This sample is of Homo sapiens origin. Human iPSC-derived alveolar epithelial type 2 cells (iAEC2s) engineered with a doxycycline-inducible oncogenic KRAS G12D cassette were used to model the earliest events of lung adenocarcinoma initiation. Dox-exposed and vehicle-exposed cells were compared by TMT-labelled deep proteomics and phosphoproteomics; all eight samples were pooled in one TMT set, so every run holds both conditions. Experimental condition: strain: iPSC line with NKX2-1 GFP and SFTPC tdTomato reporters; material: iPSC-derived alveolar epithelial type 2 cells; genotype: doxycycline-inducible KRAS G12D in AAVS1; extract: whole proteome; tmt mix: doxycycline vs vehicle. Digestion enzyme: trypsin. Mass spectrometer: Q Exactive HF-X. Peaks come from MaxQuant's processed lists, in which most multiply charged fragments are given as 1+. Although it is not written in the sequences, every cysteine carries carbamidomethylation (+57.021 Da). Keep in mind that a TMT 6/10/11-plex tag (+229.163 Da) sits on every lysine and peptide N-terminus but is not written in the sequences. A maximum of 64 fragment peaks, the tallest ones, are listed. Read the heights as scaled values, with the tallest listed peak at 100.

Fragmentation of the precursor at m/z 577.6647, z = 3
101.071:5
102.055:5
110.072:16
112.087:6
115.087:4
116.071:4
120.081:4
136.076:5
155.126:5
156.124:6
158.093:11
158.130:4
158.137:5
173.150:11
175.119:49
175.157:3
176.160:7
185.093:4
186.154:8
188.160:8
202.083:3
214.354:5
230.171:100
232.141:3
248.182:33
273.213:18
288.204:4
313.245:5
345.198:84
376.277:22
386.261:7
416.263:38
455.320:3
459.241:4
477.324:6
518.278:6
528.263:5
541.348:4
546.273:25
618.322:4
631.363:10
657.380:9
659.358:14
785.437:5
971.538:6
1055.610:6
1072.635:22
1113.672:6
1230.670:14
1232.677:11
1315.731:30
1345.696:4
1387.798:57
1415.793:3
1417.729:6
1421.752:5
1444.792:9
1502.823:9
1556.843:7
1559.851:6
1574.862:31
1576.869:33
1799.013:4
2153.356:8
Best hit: N[Deamidated]GGSIPKSDQLR
Certainty: very high, 99%
Chemical formula: C68[13C]8H129N19[15N]2O24
Share of listed intensity explained: 52%
Bond coverage: 8 of 11
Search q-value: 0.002
Organism: Homo sapiens
Observed mass: 1729.972 Da
Residues whose order the peaks leave open: P6-K7, S8-D9
Annotated peaks: y1 175.119, y2 288.204, y3 416.263, y5 618.322, y7 1072.635, b1 345.198, b3 459.241, b4 546.273, b5 659.358, b7 1113.672, b9 1315.731, y1-NH3 158.093, y7-NH3 1055.610, b4-H2O 528.263, a4 518.278, a5 631.363, int GGS 202.083, int PKSD 657.380, int PKSDQ 785.437, Q immonium 101.071, R-NH3 immonium 112.087, tag ion 230.171